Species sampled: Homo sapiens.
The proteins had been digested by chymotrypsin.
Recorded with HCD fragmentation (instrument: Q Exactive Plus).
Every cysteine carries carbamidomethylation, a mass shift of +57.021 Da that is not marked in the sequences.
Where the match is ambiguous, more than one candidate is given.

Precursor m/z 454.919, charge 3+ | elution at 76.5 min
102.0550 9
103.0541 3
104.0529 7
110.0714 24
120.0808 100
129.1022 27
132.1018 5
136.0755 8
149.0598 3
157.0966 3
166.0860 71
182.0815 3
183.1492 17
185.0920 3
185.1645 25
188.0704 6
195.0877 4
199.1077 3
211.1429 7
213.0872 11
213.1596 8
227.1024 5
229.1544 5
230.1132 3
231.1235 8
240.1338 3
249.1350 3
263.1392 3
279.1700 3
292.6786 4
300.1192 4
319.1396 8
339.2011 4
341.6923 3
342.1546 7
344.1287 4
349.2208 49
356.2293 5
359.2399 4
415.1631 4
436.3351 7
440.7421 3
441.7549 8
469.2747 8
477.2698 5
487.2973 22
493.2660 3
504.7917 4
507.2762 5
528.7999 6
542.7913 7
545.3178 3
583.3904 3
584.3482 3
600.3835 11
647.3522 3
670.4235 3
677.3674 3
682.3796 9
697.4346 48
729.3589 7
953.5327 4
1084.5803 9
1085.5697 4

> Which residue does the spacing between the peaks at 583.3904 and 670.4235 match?
The peaks are 87.0331 apart, matching serine (S) with residue mass 87.0320.

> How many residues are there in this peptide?
12 amino acid residues.

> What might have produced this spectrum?
KQVKVSPDMAIF, 0.99

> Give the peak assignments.
* 104.0529 = imm(M)
* 120.0808 = b2-H2O 2+
* 166.0860 = y1
* 240.1338 = b2-NH3
* 279.1700 = y2
* 300.1192 = int. SPD
* 339.2011 = b3-NH3
* 344.1287 = int. PDM
* 356.2293 = b3
* 415.1631 = int. PDMA
* 441.7549 = b8 2+
* 507.2762 = b9 2+
* 542.7913 = b10 2+
* 583.3904 = b5
* 670.4235 = b6
* 1084.5803 = b10

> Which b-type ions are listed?
b3, b5, b6, b8, b9 and b10.

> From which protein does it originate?
Cytoplasmic dynein 1 heavy chain 1 (DYNC1H1, Q14204), residues 2004 to 2015.

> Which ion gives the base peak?
The peak at m/z 120.0808 is assigned to b2-H2O 2+, which represents the first 2 residues (KQ), charge 2+ after loss of water.

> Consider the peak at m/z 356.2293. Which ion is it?
The ion at m/z 356.2293 is b3, corresponding to the first 3 residues (KQV), charge 1+.